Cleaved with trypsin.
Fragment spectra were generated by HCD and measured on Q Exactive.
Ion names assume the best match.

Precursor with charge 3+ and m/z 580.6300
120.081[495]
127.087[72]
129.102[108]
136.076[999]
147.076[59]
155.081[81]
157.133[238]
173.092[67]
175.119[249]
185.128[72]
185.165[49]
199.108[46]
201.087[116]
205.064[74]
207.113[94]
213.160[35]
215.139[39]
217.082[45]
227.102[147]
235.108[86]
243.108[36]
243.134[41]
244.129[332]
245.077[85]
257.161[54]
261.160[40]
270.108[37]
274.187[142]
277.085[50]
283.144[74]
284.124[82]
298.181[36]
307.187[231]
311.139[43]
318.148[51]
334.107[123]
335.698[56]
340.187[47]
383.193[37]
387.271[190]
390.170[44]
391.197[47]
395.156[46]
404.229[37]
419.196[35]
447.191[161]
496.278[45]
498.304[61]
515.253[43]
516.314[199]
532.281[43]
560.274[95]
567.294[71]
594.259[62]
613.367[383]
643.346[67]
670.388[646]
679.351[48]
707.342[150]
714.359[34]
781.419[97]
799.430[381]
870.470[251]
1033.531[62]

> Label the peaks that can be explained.
y1 +R = 175.119, y2 +V = 274.187, y3 +I = 387.271, y4 +E = 516.314, y5 +P = 613.367, y5^2 = 307.187, y6 +G = 670.388, y6^2 = 335.698, y7 +E = 799.430, y8 +A = 870.470, y9 +Y = 1033.531, b3 +IGM(+15.99) = 318.148, b4 +E = 447.191, b5 +L = 560.274, b6 +F = 707.342, y2-NH3 = 257.161, y4-H2O = 498.304, y5-H2O^2 = 298.181, y7-H2O = 781.419, b4-CH4SO = 383.193, b5-CH4SO = 496.278, b6-CH4SO = 643.346, a4 = 419.196, a5 = 532.281, a6 = 679.351, int(GP-CO) = 127.087, int(GP) = 155.081, int(AE-CO) = 173.092, int(IV-CO) = 185.165, int(PE-CO) = 199.108, int(AE) = 201.087, int(GM(+15.99)) = 205.064, int(YA-CO) = 207.113, int(IV) = 213.160, int(EL-CO) = 215.139, int(PE) = 227.102, int(YA) = 235.108, int(EL) = 243.134, int(LF) = 261.160, int(M(+15.99)E) = 277.085, int(FY-CO) = 283.144, int(EGP) = 284.124, int(FY) = 311.139, int(GM(+15.99)E) = 334.107, int(PEI) = 340.187, int(M(+15.99)EL) = 390.170, imm. F = 120.081, imm. Y = 136.076

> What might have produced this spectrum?
IGM(+15.99)ELFYAEGPEIVR - near certain

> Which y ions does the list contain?
y1, y2, y3, y4, y5, y6, y7, y8 and y9.

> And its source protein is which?
Orotidine 5'-phosphate decarboxylase (pyrF, C7GD17), residues 33 to 47.

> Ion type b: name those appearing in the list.
b3, b4, b5 and b6.

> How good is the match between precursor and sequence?
The computed m/z is 580.6273; the error is therefore +4.7 ppm.